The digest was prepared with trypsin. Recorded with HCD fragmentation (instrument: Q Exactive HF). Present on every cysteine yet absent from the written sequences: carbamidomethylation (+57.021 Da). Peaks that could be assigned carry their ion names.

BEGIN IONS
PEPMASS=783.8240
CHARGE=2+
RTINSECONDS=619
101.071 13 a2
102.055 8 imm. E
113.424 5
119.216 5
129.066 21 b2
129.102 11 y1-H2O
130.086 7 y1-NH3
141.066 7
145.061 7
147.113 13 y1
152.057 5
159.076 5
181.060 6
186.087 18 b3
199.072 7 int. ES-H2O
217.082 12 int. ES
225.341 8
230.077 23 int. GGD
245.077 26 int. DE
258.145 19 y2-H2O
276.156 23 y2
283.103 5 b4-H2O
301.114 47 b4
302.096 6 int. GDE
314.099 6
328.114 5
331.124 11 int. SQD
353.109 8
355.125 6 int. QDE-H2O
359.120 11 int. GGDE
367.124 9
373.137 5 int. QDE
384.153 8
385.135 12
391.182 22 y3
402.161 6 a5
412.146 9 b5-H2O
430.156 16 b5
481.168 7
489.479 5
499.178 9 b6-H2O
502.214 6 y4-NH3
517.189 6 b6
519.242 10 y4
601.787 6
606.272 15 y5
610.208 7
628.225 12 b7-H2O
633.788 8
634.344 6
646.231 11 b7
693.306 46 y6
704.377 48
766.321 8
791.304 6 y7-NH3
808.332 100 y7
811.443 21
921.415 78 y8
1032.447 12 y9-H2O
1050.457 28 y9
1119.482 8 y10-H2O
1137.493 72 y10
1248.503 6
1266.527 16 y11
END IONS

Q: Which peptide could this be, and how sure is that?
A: AGGDESEIDSSQDEK - 0.99